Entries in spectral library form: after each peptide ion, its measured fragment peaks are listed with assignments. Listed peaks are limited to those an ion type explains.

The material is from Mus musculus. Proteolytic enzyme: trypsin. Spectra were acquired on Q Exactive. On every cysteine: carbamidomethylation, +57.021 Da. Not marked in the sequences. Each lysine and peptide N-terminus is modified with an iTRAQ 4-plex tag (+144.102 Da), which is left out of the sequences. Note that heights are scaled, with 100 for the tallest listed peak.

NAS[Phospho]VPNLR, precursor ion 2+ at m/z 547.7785
112.0873	16	imm(R-NH3)
145.1091	39	intact tag
158.0924	22	y1-NH3
175.1190	93	y1
212.1028	33	internal PN
231.1572	14	a1
259.1519	47	b1
271.1765	12	y2-NH3
288.2031	10	y2
325.1866	20	internal PNL
330.1895	13	b2
385.2200	10	y3-NH3
399.2112	49	b3-H3PO4
482.2722	53	y4-NH3
498.2801	54	b4-H3PO4
498.7891	86	prec-H3PO4^2+
499.2974	100	y4
598.3672	22	y5
667.3884	31	y6-H3PO4
709.3747	17	b6-H3PO4
738.4250	58	y7-H3PO4
P(correct): 99%

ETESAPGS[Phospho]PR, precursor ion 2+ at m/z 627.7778
112.0873	12	imm(R-NH3)
145.1088	18	intact tag
158.0925	6	y1-NH3
175.1192	65	y1
246.1557	17	a1
255.1449	11	y2-NH3
272.1720	100	y2
274.1534	23	b1
375.1994	5	b2
398.2161	3	y4-H3PO4
495.2685	29	y5-H3PO4
504.2426	20	b3
566.3029	6	y6-H3PO4
573.2650	24	b4-H2O
578.7881	50	prec-H3PO4^2+
591.2751	21	b4
644.2999	24	b5-H2O
653.3359	33	y7-H3PO4
662.3126	15	b5
782.3793	7	y8-H3PO4
883.4294	28	y9-H3PO4
P(correct): 99%

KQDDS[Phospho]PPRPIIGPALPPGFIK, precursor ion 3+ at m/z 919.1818
120.0811	18	imm(F)
145.1091	27	intact tag
252.1343	11	internal PPG
291.2146	86	y1
399.2029	15	internal PPGF
401.7502	12	y6^2+
404.2986	34	y2
512.2869	16	internal PPGFI
597.8257	11	b8-H3PO4^2+
608.3903	13	y4
660.3935	37	b3
705.4432	32	y5
757.4068	9	b4-H2O
775.4214	29	b4
802.4942	100	y6
844.4414	37	b5-H3PO4
871.9928	23	b14-H3PO4^2+
886.5194	29	prec-H3PO4^3+
907.5637	24	y16^2+
928.5361	23	b15-H3PO4^2+
P(correct): 98%